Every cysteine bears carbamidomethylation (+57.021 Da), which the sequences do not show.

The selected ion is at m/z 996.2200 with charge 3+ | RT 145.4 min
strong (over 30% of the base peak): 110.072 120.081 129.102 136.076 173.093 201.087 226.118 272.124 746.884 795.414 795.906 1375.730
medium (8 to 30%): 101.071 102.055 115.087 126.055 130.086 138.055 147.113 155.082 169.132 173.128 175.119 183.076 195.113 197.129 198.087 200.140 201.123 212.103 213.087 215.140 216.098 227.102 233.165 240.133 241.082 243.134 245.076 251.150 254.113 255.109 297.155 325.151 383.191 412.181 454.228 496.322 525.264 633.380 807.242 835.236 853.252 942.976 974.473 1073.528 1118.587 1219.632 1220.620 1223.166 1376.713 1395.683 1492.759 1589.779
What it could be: {"EAAASLSLTLQKEGVIGVTEEQVHHIVK": "90%"}
Elemental formula: C131H220N36O43; Calculated mass: 2985.6135 Da; Precursor mass error: +8.3 ppm; Share of listed intensity explained: 36%; Organism: Homo sapiens; Measured neutral mass: 2985.638 Da
Matched peaks: Q immonium at 101.071 | a1 at 102.055 | H immonium at 110.072 | y1-H2O at 129.102 | y1-NH3 at 130.086 | y1 at 147.113 | a2 at 173.093 | b2-H2O at 183.076 | b2 at 201.087 | b3-H2O at 254.113 | b3 at 272.124 | b4-H2O at 325.151 | b5-H2O at 412.181 | y4 at 496.322 | b6-H2O at 525.264 | y5 at 633.380 | y9 at 1118.587 | y10 at 1219.632 | y12 at 1375.730

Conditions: This one is from Homo sapiens. Conditions of this sample: material: peripheral blood mononuclear cells; treatment: inflammatory stimulation plus dexamethasone; extract: nuclear proteins; method: Q Exactive LC-MS/MS. The digestion used trypsin. Fragmentation by HCD.